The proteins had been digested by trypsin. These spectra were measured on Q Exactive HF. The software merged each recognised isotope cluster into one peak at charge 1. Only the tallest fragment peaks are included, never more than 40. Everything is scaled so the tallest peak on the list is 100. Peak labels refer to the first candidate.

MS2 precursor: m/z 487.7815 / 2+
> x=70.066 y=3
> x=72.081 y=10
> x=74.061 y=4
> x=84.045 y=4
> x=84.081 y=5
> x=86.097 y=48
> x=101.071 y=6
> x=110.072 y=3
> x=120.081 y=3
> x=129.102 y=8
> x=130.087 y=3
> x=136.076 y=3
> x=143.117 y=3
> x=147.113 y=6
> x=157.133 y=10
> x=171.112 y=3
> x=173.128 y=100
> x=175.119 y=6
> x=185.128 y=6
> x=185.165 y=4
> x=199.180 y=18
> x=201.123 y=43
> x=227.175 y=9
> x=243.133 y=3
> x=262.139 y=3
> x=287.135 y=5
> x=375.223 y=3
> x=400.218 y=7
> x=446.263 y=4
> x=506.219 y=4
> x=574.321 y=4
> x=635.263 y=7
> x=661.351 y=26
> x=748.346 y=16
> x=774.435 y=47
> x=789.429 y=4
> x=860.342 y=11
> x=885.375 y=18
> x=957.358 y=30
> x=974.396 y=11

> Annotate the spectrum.
y1 +K = 147.113; y2 +S[Formyl] = 262.139; y3 +L = 375.223; y4 +A = 446.263; y5 +Q = 574.321; y6 +S = 661.351; y7 +I = 774.435; b2 +TV = 201.123; y1-18 = 129.102; y1-17 = 130.087; a1 = 74.061; a2 = 173.128; internal AL-28 = 157.133; internal AL = 185.128; internal SQA = 287.135; internal ISQA = 400.218; imm(V) = 72.081; imm(Q-17) = 84.045; imm(K-17) = 84.081; imm(L/I) = 86.097; imm(Q) = 101.071

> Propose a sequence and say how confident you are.
TVISQALS[Formyl]K
Confidence: 0.90
Competing matches: none found

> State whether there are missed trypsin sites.
None present.

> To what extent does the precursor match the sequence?
Calculated m/z 487.7795 implies an error of +4.1 ppm.

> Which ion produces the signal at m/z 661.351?
What appears at m/z 661.351 is y6, namely the last 6 residues (SQALSK), charge 1+.

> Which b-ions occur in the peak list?
b2.